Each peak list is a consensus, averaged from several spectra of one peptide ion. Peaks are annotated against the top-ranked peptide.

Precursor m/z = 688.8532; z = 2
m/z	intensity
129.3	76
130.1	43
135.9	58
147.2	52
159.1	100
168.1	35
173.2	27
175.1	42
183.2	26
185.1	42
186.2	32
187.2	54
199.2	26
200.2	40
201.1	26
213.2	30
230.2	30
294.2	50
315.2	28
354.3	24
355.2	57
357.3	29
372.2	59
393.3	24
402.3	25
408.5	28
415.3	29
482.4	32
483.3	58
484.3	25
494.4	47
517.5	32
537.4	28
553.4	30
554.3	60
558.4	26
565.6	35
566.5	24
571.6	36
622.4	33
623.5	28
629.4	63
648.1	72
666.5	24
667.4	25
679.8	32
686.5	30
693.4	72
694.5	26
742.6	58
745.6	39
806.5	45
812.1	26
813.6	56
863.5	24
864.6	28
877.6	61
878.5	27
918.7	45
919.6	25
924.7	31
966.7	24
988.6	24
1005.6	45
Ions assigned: y1+ +K 147.2, y2+ +M[Oxidation] 294.2, y3+ +V 393.3, y4+ +T 494.4, y5+ +Q 622.4, y6+ +A 693.4, y7+ +L 806.5, y8+ +A 877.6, y9+ +Q 1005.6, b3+ +QGW 372.2, y9-NH3+ 988.6, b2-H2O+ 168.1, b3-H2O+ 354.3, b3-NH3+ 355.2, b4-NH3+ 483.3, b5-NH3+ 554.3, b6-NH3+ 667.4, precursor-H2O++ 679.8, imm(W) 159.1, b4-NH3+ 13C 484.3, y6+ 13C 694.5, y8+ 13C 878.5
Top hit: QGWQALAQTVM[Oxidation]K, near certain, 99%
Mods: oxidation on M11
Chemical formula: C60H97N17O18S
Share of listed intensity explained: 39%
Order not fixed by the main ion series: Q1-W3

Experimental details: Sample species: Zea mays. Fragmentation was carried out by HCD. Expect fragment mass errors of up to 0.5 m/z.